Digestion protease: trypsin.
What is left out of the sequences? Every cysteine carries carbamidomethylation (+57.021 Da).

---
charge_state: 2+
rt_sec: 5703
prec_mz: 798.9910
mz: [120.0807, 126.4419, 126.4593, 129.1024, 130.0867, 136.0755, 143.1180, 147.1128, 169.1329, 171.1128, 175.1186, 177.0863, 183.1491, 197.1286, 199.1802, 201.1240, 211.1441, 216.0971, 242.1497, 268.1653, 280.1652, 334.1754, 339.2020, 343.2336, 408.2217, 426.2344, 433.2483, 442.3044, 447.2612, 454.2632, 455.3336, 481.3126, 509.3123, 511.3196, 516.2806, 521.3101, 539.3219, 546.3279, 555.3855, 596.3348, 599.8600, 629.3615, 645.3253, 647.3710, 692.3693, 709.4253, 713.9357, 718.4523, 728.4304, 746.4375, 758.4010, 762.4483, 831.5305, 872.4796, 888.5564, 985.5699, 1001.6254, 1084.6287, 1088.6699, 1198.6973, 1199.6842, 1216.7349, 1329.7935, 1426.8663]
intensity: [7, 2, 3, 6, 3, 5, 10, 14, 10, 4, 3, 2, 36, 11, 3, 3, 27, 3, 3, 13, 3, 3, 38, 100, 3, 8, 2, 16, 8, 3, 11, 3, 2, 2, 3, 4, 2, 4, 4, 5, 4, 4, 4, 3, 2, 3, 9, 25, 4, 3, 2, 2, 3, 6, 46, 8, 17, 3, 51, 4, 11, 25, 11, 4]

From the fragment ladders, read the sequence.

In neutral form, the 2+ precursor at m/z 798.9910 has a mass of 1595.967 Da.

y series | from C-terminus | start H2O + H+ (19.018):
y1 147.1128: +128.0950 = K
y3 343.2336: +196.1208 = a gap (could be P + V, in either order)
y4 442.3044: +99.0708 = V
y5 555.3855: +113.0811 = L/I
y6 718.4523: +163.0668 = Y
y7 831.5305: +113.0782 = L/I
y8 888.5564: +57.0259 = G
y10 1088.6699: +200.1135 = a gap (could be L/I + S, or T + V, in either order)
y11 1216.7349: +128.0650 = Q
y13 1426.8663: +210.1314 = a gap (could be L/I + P, in either order)
Subtracting the last y ion from MH+: 170.11 = a gap (could be A + V, or G + L/I, in either order)

b series from the N-terminal end, starting value H+ (1.007):
b2 171.1128: +170.1055 = a gap (could be A + V, or G + L/I, in either order)
b3 268.1653: +97.0525 = P
b5 509.3123: +241.1470 = a gap (could be L/I + Q, in either order)
b6 596.3348: +87.0225 = S
b7 709.4253: +113.0905 = L/I

Joining the ladders at b 268.1653 and y 1216.7349: 113.08 = L/I

So far the sequence reads (170.1055 Da)PLQSLGLYLV(196.1208 Da)K, with masses in place of the unread parts. Each L may be isoleucine.

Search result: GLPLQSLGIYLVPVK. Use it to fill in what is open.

GL weighs 170.106, for the gap of 170.1055.
PV weighs 196.121, for the gap of 196.1208.
Whole peptide: calculated 1595.965 Da, measured 1595.967.

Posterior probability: 0.99
Identified fragments: y1 (147.1128); y3 (343.2336); y4 (442.3044); y5 (555.3855); y6 (718.4523); y7 (831.5305); y8 (888.5564); y10 (1088.6699); y11 (1216.7349); y13 (1426.8663); y13^2 (713.9357); b2 (171.1128); b3 (268.1653); b5 (509.3123); b6 (596.3348); b7 (709.4253); y1-18 (129.1024); y1-17 (130.0867); y11-18^2 (599.8600); a2 (143.1180); a5 (481.3126); internal VP-28 (169.1329); internal LP-28 (183.1491); internal VP (197.1286); internal SL (201.1240); internal LP (211.1441); internal QS (216.0971); internal LQ (242.1497); internal GIY (334.1754); internal PLQ (339.2020); internal PLQS (426.2344); internal LGIY (447.2612); internal PLQSL (539.3219); imm. Y (136.0755)